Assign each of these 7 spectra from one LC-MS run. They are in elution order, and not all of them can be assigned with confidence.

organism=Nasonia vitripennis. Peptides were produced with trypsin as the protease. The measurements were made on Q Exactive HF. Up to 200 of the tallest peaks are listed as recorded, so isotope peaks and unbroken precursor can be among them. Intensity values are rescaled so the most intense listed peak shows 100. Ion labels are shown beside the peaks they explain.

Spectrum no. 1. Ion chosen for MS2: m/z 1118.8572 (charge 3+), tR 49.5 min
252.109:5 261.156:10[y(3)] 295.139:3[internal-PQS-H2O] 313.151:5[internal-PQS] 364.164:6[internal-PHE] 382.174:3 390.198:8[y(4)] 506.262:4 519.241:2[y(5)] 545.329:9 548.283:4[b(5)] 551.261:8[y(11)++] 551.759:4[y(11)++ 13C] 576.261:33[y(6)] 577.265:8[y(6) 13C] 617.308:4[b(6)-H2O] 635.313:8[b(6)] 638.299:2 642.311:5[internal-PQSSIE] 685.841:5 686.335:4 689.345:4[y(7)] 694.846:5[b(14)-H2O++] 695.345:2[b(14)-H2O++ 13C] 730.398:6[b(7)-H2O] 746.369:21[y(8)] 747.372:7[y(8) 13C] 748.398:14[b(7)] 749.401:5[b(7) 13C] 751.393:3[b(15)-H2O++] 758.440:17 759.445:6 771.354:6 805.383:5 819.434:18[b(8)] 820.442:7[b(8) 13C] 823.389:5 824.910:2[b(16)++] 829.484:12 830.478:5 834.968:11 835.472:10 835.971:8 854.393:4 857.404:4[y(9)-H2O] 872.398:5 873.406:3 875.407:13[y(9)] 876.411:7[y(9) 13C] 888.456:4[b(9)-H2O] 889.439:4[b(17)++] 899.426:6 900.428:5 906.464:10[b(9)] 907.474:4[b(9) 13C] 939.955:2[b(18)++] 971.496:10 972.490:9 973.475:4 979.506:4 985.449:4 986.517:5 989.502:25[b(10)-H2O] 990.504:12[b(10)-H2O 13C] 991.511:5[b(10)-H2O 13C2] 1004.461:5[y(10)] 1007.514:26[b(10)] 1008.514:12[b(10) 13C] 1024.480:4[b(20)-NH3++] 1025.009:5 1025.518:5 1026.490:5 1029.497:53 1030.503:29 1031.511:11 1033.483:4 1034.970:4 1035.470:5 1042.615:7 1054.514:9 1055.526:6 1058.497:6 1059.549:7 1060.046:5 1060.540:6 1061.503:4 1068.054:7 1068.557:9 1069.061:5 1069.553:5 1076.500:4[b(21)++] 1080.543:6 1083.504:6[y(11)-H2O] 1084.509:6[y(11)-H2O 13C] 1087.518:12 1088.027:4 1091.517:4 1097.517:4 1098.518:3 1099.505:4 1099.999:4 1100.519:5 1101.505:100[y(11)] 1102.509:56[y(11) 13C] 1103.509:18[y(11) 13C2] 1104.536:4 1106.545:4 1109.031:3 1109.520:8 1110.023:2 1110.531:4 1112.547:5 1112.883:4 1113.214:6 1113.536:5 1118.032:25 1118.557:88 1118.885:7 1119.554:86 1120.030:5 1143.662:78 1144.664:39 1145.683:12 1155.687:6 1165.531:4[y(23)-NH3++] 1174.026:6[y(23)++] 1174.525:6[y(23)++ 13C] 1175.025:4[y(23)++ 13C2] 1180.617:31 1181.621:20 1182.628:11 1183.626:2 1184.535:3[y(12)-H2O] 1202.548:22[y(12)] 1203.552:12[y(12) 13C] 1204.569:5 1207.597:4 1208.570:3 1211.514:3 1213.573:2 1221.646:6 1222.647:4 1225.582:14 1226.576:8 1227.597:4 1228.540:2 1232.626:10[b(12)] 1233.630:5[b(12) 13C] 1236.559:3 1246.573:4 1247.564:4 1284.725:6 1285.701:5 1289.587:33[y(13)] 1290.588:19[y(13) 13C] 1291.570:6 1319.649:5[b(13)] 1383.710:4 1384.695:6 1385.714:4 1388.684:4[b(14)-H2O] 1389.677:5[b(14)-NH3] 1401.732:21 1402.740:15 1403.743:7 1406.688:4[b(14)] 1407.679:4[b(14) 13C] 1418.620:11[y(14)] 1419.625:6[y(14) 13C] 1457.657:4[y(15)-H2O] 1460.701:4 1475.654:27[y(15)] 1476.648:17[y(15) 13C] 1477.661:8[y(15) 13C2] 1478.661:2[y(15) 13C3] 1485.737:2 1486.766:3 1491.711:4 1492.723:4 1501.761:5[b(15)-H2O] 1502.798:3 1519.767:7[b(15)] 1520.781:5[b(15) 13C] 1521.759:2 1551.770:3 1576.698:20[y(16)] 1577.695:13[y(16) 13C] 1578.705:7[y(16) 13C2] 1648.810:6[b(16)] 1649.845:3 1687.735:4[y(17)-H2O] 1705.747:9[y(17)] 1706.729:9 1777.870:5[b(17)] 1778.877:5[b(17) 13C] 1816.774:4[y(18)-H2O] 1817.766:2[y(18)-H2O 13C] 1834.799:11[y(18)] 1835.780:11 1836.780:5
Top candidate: LAPHESIASTPQSSIEETGESTPEEGIGEEGGK isolated at M+1
Match probability: 99%

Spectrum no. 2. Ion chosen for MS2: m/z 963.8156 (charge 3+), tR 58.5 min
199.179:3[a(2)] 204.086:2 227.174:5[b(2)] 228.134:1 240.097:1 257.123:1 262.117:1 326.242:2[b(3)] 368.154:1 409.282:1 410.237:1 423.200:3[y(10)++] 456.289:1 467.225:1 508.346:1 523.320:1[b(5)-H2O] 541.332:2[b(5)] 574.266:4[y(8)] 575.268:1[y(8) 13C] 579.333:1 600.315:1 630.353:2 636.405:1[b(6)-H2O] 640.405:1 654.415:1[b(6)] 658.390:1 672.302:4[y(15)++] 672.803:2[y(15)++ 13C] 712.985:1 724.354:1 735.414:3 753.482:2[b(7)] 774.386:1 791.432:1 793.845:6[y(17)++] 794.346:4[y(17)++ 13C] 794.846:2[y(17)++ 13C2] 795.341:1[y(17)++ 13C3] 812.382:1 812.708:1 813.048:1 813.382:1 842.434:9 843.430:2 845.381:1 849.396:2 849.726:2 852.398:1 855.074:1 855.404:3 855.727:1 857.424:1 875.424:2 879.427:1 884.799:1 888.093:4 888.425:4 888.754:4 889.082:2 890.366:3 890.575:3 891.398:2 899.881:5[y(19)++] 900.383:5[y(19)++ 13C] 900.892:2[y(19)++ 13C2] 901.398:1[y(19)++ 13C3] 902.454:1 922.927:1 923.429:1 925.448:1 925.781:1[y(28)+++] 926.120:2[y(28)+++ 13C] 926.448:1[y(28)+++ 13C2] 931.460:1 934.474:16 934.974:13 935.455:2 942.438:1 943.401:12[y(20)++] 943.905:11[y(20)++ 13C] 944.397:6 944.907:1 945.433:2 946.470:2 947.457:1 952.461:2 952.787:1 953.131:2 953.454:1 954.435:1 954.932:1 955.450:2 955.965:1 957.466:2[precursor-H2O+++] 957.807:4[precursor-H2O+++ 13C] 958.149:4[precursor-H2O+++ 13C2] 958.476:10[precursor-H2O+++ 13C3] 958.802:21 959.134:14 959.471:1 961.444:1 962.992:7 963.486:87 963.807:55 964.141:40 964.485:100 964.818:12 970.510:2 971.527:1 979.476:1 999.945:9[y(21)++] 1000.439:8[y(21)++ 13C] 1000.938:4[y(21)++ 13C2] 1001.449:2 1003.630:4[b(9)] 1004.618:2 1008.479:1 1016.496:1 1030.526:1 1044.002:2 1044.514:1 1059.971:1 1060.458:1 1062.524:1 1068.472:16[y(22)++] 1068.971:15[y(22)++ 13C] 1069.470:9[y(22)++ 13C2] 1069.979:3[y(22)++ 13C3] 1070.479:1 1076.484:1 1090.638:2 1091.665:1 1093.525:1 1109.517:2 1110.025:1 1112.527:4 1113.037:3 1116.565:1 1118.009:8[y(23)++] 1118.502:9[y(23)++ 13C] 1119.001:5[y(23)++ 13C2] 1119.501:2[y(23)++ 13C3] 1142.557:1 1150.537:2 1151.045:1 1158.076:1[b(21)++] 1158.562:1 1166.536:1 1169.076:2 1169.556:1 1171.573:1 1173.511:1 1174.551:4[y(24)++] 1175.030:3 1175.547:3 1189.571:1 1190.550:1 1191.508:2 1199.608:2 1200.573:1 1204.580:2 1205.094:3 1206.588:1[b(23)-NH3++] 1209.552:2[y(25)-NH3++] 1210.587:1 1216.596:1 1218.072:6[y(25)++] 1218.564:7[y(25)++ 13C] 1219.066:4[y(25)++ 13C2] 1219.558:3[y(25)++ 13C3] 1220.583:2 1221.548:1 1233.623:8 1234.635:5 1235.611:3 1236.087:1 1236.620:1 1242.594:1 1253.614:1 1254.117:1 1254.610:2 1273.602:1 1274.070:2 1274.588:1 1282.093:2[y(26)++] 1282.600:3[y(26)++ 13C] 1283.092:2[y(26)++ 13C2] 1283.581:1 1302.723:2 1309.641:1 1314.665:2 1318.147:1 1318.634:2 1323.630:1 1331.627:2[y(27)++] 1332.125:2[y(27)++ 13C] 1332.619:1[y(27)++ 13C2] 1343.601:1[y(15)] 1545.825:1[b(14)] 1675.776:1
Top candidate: LLVQSLVHLSPDNEGPTQDRDGGGGGGGR isolated at M+1
Match probability: 90%

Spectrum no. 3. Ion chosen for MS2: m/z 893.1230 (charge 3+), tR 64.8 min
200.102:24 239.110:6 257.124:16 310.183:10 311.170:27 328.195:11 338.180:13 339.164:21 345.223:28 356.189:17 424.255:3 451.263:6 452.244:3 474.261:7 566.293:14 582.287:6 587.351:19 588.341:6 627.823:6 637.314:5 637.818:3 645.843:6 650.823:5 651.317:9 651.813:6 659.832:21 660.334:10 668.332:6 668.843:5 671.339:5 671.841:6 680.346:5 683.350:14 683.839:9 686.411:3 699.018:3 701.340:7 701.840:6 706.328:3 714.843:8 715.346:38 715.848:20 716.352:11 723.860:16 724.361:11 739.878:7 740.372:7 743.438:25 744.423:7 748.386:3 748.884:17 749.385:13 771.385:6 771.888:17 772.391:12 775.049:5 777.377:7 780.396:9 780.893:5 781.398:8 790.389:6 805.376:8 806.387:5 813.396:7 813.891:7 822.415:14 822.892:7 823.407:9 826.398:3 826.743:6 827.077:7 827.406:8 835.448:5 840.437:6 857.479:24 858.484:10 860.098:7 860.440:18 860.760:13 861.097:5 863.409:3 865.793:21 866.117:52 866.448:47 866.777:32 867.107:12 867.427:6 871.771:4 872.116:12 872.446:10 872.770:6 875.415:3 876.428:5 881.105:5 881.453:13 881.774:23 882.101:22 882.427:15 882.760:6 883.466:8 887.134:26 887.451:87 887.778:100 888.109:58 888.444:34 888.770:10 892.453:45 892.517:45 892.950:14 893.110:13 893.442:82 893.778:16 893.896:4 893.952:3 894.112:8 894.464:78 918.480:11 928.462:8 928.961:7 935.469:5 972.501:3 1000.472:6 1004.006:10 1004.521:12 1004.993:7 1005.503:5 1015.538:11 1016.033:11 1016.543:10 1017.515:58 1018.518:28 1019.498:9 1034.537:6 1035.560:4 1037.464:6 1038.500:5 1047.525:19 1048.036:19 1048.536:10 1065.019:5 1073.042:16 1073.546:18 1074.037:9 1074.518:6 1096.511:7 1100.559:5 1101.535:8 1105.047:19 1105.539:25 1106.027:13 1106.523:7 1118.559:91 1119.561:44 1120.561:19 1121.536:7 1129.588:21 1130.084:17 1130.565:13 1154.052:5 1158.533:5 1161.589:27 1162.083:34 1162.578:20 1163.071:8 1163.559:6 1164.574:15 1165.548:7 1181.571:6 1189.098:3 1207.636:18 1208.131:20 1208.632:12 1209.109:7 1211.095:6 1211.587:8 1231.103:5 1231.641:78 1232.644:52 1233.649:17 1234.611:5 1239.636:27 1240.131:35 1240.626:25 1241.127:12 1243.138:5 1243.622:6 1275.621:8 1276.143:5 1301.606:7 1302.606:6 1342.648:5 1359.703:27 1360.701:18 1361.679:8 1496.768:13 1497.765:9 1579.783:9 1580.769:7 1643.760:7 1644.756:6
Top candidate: no reliable match

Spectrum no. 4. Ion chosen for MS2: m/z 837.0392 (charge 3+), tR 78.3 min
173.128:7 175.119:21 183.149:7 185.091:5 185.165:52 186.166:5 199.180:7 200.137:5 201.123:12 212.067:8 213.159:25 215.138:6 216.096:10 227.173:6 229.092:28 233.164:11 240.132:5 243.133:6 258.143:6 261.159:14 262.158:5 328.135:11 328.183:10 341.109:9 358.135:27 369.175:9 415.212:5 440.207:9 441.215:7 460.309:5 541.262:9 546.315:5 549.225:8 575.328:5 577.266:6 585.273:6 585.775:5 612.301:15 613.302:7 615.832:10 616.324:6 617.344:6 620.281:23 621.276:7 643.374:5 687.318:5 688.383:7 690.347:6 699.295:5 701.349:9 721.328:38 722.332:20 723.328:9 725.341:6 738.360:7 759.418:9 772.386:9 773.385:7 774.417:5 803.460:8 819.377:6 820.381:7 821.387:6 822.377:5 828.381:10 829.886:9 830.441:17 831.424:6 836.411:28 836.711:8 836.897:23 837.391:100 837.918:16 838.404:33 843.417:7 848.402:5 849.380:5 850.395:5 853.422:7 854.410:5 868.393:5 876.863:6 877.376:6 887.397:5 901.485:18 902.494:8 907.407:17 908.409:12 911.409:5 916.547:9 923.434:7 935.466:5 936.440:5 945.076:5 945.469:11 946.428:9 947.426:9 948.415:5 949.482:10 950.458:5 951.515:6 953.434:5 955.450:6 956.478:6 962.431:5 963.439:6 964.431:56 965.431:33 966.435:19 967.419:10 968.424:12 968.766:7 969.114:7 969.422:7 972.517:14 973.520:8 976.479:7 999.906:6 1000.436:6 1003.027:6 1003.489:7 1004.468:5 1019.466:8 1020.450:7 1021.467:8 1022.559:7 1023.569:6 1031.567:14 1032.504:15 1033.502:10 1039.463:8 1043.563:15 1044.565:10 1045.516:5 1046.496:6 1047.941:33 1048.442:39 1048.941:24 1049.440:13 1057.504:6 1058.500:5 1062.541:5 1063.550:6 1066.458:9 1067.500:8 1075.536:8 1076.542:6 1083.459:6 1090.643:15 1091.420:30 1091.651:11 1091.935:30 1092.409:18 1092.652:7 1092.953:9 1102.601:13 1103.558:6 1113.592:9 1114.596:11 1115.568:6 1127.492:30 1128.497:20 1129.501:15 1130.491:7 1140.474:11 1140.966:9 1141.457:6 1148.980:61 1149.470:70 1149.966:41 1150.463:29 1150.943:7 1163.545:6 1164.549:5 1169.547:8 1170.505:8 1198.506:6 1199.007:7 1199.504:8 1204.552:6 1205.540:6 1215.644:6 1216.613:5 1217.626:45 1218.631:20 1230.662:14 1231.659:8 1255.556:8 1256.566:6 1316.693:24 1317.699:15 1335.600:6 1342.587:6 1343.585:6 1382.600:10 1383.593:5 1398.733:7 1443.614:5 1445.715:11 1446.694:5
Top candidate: unknown

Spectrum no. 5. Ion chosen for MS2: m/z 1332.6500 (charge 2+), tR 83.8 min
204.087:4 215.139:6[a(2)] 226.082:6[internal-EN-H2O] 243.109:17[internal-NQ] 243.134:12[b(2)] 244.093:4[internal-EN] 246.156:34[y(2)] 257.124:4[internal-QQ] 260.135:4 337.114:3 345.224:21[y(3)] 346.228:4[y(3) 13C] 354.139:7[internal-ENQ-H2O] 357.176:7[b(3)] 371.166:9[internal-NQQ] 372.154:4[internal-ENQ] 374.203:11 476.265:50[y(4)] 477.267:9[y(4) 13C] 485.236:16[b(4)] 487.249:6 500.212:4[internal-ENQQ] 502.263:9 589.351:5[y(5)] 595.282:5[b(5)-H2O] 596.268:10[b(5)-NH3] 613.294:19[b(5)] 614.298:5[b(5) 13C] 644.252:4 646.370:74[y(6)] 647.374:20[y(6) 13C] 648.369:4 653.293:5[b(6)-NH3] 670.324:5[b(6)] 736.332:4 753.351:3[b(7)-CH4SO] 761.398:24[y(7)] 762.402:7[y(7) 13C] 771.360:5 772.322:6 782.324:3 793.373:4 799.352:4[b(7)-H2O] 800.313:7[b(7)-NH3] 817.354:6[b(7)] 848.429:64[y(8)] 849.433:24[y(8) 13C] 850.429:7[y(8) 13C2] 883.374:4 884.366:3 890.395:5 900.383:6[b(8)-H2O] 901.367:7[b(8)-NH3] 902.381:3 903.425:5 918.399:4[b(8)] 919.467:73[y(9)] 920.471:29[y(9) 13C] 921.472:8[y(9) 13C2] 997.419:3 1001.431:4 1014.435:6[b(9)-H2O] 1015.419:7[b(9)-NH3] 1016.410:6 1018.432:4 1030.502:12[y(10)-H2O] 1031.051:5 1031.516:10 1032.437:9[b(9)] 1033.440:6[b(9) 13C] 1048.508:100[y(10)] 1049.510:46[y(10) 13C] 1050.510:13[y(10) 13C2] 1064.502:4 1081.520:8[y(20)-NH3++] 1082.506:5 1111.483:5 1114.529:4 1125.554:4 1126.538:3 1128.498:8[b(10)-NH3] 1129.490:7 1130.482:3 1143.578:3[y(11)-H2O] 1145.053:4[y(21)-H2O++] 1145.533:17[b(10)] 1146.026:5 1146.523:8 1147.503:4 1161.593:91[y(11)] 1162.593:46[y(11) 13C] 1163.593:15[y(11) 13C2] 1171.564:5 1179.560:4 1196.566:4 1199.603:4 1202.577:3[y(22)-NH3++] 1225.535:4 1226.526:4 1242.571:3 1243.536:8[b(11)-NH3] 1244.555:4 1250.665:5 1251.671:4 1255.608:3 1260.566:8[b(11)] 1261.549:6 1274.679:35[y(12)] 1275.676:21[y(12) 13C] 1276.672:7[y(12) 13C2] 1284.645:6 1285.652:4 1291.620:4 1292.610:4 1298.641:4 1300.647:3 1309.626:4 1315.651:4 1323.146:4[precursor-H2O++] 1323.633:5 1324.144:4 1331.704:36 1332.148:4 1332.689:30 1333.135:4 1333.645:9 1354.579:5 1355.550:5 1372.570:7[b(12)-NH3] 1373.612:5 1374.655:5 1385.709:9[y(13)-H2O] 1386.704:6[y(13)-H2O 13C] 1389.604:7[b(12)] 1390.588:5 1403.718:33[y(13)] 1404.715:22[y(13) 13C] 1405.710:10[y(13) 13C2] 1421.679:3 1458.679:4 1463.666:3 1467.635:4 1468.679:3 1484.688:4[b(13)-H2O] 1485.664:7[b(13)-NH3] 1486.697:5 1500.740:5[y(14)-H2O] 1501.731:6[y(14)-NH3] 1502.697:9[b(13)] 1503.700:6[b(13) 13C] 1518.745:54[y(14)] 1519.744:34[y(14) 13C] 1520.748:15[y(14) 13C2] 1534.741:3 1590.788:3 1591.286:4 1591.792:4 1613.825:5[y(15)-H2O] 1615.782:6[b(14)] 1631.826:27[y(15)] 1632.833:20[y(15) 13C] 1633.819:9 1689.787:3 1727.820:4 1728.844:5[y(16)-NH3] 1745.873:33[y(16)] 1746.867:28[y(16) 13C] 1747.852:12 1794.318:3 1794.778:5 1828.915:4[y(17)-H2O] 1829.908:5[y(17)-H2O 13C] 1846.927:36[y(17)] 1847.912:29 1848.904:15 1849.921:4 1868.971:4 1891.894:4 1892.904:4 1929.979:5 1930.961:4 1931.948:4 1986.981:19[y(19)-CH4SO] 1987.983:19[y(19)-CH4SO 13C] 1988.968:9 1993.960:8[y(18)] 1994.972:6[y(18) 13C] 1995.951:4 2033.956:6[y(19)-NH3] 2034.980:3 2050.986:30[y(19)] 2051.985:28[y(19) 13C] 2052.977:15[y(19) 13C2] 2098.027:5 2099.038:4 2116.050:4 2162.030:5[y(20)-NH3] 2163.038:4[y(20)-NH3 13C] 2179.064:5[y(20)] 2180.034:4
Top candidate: IENQQGM[Oxidation]TNLDEIIEASDGIMVAR isolated at M+1
Match probability: 90%

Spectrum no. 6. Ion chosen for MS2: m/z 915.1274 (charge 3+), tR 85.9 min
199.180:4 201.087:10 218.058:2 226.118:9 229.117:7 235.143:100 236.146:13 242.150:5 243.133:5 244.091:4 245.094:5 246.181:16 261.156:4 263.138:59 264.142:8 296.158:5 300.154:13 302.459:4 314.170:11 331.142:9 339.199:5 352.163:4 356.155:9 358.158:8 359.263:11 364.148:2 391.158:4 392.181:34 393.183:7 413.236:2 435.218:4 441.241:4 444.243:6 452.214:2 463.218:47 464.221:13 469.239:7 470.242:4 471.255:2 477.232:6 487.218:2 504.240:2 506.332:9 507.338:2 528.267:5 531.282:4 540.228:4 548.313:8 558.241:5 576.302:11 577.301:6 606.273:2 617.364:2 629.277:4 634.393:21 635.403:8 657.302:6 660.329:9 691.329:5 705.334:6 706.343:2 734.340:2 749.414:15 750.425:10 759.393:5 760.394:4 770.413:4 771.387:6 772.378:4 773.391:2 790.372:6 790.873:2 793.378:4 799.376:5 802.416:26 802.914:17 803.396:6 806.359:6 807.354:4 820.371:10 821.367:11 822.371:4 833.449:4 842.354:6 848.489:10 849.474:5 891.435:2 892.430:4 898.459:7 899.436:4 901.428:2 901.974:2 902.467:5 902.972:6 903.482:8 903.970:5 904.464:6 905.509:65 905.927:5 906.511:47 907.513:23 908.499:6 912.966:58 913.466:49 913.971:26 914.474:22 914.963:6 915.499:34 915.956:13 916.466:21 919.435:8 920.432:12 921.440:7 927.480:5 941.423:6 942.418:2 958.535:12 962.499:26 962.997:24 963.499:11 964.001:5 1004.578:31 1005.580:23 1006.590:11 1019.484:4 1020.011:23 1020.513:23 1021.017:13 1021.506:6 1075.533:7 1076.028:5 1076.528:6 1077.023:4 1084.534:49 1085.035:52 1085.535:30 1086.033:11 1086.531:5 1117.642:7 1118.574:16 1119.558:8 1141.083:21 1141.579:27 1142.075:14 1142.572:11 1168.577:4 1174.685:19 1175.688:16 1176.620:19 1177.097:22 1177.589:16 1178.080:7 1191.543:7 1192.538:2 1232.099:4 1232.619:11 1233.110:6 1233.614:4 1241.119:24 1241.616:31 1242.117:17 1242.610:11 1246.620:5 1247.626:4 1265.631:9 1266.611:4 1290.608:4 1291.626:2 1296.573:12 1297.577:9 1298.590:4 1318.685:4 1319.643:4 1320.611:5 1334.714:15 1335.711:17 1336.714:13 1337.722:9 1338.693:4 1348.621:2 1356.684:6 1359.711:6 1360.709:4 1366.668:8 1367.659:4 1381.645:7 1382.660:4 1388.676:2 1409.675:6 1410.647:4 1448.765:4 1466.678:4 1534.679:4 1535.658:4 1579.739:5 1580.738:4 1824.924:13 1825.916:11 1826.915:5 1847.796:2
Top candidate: no confident match

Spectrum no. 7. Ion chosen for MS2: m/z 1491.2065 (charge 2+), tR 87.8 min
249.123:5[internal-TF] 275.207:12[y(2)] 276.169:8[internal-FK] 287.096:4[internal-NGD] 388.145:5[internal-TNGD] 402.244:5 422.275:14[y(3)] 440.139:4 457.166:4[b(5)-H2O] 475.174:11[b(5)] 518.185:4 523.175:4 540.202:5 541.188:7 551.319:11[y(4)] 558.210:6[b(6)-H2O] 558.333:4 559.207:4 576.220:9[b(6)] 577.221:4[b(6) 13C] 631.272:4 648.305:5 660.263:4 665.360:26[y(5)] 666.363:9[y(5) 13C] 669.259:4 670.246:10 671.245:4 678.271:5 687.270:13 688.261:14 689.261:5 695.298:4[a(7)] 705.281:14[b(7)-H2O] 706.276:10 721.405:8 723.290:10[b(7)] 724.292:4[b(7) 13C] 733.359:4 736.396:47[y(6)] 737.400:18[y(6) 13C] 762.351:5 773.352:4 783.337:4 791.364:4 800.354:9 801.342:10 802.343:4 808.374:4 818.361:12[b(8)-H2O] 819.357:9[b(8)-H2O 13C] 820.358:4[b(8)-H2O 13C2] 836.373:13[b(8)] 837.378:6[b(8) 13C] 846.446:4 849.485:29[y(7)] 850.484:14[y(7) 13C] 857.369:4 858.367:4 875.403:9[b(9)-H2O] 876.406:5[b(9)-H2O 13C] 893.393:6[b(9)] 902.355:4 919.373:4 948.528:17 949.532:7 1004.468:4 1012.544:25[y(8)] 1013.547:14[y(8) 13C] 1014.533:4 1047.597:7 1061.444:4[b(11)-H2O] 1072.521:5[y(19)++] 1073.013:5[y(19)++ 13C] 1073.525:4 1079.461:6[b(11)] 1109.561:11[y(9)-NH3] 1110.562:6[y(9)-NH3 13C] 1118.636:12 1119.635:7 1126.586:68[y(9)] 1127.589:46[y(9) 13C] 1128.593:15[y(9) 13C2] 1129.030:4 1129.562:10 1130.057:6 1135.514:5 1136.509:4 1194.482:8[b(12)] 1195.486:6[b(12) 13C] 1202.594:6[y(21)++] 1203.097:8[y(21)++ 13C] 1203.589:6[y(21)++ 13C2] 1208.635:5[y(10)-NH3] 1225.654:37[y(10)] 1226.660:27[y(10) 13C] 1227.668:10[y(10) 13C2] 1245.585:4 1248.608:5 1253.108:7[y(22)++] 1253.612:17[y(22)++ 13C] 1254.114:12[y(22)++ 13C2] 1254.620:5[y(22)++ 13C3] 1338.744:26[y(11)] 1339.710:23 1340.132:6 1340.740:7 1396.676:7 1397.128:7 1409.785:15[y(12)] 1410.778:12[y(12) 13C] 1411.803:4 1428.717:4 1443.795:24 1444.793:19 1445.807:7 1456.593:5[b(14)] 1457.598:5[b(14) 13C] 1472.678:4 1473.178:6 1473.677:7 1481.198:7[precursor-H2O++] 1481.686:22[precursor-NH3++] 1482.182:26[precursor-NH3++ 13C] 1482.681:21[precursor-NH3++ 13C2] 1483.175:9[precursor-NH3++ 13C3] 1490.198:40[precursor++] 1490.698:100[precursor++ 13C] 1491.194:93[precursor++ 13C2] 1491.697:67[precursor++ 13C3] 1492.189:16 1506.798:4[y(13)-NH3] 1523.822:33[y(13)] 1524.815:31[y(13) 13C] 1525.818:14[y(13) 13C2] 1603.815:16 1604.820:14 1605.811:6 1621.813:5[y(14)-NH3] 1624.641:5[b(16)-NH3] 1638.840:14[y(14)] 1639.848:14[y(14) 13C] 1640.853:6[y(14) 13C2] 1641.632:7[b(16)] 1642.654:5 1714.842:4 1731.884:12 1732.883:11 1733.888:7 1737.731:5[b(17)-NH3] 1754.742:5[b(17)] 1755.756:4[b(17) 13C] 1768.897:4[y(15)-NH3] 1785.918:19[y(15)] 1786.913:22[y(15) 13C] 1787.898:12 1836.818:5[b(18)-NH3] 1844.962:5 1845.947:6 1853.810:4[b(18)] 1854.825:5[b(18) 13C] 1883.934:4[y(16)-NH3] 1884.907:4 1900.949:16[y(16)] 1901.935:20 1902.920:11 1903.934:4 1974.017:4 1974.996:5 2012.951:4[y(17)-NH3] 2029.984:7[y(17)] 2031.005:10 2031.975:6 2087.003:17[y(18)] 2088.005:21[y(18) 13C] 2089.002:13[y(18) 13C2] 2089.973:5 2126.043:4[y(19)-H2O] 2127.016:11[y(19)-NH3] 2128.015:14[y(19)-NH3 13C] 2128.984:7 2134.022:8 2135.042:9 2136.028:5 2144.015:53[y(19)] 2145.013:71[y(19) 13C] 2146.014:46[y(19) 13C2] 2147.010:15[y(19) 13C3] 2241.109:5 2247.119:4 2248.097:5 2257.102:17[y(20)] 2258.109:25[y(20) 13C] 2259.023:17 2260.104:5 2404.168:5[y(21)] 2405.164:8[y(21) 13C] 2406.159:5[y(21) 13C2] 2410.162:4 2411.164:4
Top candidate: STNGDTFLGGEDFDNALVNYLANEFKK isolated at M+2
Match probability: 99%